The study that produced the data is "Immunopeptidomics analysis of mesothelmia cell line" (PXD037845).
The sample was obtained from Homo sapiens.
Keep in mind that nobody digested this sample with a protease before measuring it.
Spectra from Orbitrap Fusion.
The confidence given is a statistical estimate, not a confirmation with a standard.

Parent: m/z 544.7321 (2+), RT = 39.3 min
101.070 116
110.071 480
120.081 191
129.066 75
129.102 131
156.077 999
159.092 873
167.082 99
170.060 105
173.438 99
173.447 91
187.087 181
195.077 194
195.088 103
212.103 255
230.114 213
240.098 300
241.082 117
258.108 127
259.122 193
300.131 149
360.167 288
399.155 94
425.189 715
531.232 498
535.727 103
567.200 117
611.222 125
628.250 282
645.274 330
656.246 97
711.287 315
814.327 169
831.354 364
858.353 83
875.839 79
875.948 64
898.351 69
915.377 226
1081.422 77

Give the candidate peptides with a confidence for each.
QEWNGNFGH [0.99]

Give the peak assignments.
m/z 101.070: a1
m/z 110.071: immonium H
m/z 120.081: immonium F
m/z 156.077: y1
m/z 159.092: immonium W
m/z 195.088: y2-H2O
m/z 230.114: a2
m/z 240.098: b2-H2O
m/z 241.082: b2-NH3
m/z 258.108: b2
m/z 360.167: y3
m/z 531.232: y5
m/z 535.727: precursor-H2O++
m/z 628.250: y6-NH3
m/z 645.274: y6
m/z 711.287: b6-H2O
m/z 814.327: y7-NH3
m/z 831.354: y7
m/z 858.353: b7-H2O
m/z 915.377: b8-H2O

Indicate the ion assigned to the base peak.
The peak at m/z 156.077 is assigned to y1, which represents the last residue (H), charge 1+.

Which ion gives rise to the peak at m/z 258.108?
You are looking at b2 at m/z 258.108, which corresponds to the first 2 residues (QE), charge 1+.